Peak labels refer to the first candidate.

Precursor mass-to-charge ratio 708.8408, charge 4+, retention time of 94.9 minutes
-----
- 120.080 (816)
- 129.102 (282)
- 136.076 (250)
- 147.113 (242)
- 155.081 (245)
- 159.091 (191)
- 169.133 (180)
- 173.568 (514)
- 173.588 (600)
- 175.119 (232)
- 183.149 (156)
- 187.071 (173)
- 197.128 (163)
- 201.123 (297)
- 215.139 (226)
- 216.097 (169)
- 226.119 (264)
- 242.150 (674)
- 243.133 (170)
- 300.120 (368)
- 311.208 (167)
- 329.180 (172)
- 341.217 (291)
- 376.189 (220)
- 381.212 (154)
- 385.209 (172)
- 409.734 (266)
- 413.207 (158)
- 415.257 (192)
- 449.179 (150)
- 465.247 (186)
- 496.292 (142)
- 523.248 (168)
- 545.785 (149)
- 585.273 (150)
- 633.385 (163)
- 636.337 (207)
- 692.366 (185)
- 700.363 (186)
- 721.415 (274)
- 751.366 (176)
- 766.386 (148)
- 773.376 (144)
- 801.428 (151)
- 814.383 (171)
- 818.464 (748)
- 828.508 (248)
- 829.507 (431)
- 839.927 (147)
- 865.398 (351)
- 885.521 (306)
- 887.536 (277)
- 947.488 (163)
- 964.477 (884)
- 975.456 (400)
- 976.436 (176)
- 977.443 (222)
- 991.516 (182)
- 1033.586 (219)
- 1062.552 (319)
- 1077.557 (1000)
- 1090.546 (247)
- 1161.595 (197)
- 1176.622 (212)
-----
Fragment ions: imm. W (159.091), y1 (175.119), AGP internal (226.119), b3 (300.120), ISQ internal (329.180), a4 (385.209), y7++ (409.734), b4 (413.207), y8-H2O++ (465.247), y4 (496.292), y9-NH3++ (523.248), y6 (721.415), y13++ (766.386), y7-NH3 (801.428), b7 (814.383), y7 (818.464), y8 (947.488), y9 (1062.552), y10 (1161.595)
Suggested sequence: [+42.0106]-AADISQWAGPLC[+45.9877]LQEVDEPPQHALR [high]
PTMs: acetylation on the N-terminus and methylthio (MMTS) blocking on C12; Elemental formula: C123H190N34O39S2; Monoisotopic mass: 2831.3371 Da; Mass error: -1.1 ppm; Matched intensity: 26%; Bonds covered: 11 of 24; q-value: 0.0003; Protein's organism: Mus musculus; Precursor neutral mass: 2831.334 Da; Order taken from the database: A1-D3, S5-W7, A8-C12, L13-E15, P20-Q21, H22-L24
Probably mixed in: GALVIVNDLGGDFK, 2+, precursor 709.39. Ions: y1 (147.113), b3 (242.150), b4 (341.217), y6 (636.337), y7 (751.366), y9 (964.477), y10 (1077.557), y11 (1176.622)

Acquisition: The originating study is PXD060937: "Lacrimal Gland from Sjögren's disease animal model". The sample material stems from Mus musculus. Sample conditions: material: lacrimal gland; strain: BALB/c; health: healthy control; time: 38 weeks of age; extract: urea lysate, S-Trap tryptic digest. The digestion used trypsin. Instrument and fragmentation method: Orbitrap Fusion ETD, HCD.